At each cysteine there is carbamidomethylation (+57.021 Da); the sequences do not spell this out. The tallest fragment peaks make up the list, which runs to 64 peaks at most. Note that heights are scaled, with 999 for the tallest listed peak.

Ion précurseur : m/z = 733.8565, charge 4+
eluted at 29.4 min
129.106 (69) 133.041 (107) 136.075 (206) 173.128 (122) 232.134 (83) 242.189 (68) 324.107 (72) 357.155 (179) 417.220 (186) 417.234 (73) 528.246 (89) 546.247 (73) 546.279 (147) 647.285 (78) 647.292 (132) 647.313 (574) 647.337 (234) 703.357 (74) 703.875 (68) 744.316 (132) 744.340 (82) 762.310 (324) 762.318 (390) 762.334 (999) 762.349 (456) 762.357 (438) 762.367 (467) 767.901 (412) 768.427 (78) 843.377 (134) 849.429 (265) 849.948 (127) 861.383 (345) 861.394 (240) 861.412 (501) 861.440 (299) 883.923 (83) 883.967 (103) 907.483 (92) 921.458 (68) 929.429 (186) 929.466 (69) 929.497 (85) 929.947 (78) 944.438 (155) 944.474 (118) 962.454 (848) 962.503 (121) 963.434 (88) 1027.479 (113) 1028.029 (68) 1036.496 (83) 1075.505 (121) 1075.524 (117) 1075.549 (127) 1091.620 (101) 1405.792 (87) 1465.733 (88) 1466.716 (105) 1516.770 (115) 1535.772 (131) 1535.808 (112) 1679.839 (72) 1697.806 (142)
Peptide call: IKEGIQHTLAQGEEYCITVDTENAGR, 90%
Monoisotopic mass: 2931.4032 Da
Explained intensity: 44%
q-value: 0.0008
Order not shown by the fragments: I1-K2, E3-T8, L9-A10, Q11-E14, T21-E22, N23-R26
Identified fragments: 136.08 Imm-Y; 242.19 b2; 417.22 y4; 528.25 y5-H2O; 647.31 y6; 744.32 y7-H2O; 762.33 y7; 767.90 b14++; 849.43 b15++; 861.41 y8; 907.48 b8; 929.43 b16++; 944.44 y9-H2O; 962.45 y9; 1036.50 b18++; 1075.55 y10; 1091.62 b10; 1466.72 p++; 1516.77 b14-H2O; 1679.84 b15-H2O

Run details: The sample: organism: Vespa mandarinia; material: venom sac (female wasp); extract: acetone-precipitated protein, SDS-PAGE in-gel tryptic digest. enzyme=trypsin. For these measurements the instrument was TripleTOF 5600+.